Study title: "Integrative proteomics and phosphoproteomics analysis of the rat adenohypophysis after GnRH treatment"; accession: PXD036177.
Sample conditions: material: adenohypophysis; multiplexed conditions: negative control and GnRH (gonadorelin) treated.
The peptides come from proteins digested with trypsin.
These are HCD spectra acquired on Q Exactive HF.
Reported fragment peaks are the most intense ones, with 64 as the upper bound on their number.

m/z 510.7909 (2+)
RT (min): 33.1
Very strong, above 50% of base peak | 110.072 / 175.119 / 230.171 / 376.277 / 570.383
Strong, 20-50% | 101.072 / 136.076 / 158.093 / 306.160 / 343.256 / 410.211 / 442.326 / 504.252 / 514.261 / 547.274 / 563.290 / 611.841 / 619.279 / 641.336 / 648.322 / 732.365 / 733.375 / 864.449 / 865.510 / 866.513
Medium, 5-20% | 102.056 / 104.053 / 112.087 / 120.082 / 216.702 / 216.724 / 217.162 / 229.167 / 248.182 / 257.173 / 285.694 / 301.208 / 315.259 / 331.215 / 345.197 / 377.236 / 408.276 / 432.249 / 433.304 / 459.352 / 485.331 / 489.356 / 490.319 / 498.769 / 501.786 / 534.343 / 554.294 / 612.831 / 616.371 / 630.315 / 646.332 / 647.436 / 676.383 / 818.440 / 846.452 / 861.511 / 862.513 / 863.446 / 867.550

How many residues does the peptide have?
The peptide has 7 residues.

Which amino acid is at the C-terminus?
Arginine (R).

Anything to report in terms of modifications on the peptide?
Modified: yes (a TMT 6/10/11-plex tag on the N-terminus).

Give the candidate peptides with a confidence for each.
(+229.16)-DMLGSLR
Chance of being right: 85%
Runners-up: (+229.16)-DLM(+15.99)GALR, 5%
More than one sequence is compatible with the scan.

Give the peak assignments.
104.053 Imm-M; 112.087 Imm-R-NH3; 158.093 y1-NH3; 175.119 y1; 230.171 intact tag; 345.197 b1; 432.249 y4; 501.786 precursor-H2O++; 646.332 b4; 676.383 y6; 733.375 b5; 846.452 b6
Likely co-fragmented peptide: (+229.16)-IVQPMIDQSNR/3 at m/z 510.62, with 504.252 y4; 570.383 b3; 619.279 y5; 732.365 y6